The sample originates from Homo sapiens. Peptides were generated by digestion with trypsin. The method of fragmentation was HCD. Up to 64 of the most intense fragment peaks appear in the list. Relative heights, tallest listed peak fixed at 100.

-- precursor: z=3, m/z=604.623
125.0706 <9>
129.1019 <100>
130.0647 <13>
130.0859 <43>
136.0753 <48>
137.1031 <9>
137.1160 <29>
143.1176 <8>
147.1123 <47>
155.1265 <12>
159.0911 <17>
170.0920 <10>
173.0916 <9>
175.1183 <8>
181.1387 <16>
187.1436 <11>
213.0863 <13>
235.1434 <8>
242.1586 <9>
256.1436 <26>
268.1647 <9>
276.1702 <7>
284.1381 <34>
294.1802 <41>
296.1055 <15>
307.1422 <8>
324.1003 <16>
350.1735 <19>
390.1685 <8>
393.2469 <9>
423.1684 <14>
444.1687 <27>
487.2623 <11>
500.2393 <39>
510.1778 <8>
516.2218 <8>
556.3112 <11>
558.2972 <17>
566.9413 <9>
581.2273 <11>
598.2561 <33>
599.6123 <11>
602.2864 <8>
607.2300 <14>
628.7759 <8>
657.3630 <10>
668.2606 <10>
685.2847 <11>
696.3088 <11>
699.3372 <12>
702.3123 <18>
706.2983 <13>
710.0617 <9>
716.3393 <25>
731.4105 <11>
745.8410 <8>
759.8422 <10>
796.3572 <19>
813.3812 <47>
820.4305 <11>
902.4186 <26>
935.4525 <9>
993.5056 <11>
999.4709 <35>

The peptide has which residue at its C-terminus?
That is lysine (K).

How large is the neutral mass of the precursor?
From (m/z − 1.00728) × 3 we get 1810.847 Da.

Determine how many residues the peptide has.
Residue count: 14.

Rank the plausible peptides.
1) NPDRDSKPWC[Carbamidomethyl]YVFK | 99%

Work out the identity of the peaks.
147.1123 = y1, 294.1802 = y2, 393.2469 = y3, 556.3112 = y4, 716.3393 = y5, 902.4186 = y6, 999.4709 = y7, 500.2393 = y7^2, 598.2561 = b5, 685.2847 = b6, 813.3812 = b7, 628.7759 = b10^2, 759.8422 = b12^2, 129.1019 = y1-H2O, 130.0859 = y1-NH3, 276.1702 = y2-H2O, 581.2273 = b5-NH3, 668.2606 = b6-NH3, 796.3572 = b7-NH3, 213.0863 = int(PD), 256.1436 = int(PW-CO), 284.1381 = int(PW), 296.1055 = int(C[Carbamidomethyl]Y-CO), 324.1003 = int(C[Carbamidomethyl]Y), 423.1684 = int(C[Carbamidomethyl]YV), 444.1687 = int(PWC[Carbamidomethyl]), 487.2623 = int(RDSK), 510.1778 = int(WC[Carbamidomethyl]Y), 607.2300 = int(PWC[Carbamidomethyl]Y), 699.3372 = int(PDRDSK), 706.2983 = int(PWC[Carbamidomethyl]YV), 136.0753 = Imm-Y, 159.0911 = Imm-W

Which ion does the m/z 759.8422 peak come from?
m/z 759.8422 is labelled b12^2, which refers to the first 12 residues (NPDRDSKPWCYV), charge 2+.